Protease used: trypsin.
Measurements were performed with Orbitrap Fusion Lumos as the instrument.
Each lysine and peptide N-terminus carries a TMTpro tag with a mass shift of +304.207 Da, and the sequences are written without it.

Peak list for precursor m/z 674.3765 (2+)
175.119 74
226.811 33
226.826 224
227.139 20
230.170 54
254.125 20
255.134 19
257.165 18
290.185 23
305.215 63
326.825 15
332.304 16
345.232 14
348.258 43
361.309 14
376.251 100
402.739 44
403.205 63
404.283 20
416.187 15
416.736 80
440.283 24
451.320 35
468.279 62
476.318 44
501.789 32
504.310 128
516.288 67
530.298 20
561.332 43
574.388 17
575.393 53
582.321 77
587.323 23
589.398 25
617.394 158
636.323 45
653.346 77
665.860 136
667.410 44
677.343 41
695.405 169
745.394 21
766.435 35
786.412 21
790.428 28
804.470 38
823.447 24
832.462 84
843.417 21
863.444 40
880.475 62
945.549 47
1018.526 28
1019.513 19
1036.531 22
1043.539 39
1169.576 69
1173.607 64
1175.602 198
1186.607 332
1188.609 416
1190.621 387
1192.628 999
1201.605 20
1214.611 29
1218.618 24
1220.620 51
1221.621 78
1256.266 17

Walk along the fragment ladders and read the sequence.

Precursor record: m/z 674.3765 | charge 2+ | neutral mass 1346.738 Da.

The y series goes from the C-terminus, and its starting value is water plus a proton (19.018):
y1 175.119: +156.101 = R
y 403.205: +228.086 = a gap that may be M + P, or N + N (this step gives no order)
y 516.288: +113.083 = L/I
y 653.346: +137.058 = H
y 766.435: +113.089 = L/I
y 880.475: +114.040 = N
From the final y ion to the whole peptide (MH+): 467.27 = Y with the terminal +304.21

For the b series, read from the N-terminus and start from a proton (1.007):
b1 468.279: +467.272 = Y with the terminal +304.21
b2 582.321: +114.042 = N
b3 695.405: +113.084 = L/I
b4 832.462: +137.057 = H
b5 945.549: +113.087 = L/I

Reading, N- to C-terminus: YNLHL{228.086}R (unresolved stretches are given as masses). Leu and Ile weigh the same, so both are written L.

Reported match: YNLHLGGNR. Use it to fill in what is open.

228.086: GGN, 228.086 by calculation
Total: 1346.738 Da calculated, 1346.738 Da from the precursor.

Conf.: 0.99
Identified fragments: y1 (175.119), intact tag (305.215), y4 (403.205), b4++ (416.736), a1 (440.283), b1 (468.279), b6++ (501.789), y5 (516.288), b7++ (530.298), b2 (582.321), b8++ (587.323), y6-NH3 (636.323), y6 (653.346), precursor-NH3++ (665.860), a3 (667.410), b3 (695.405), y7 (766.435), a4 (804.470), b4 (832.462), y8-NH3 (863.444), y8 (880.475), b5 (945.549)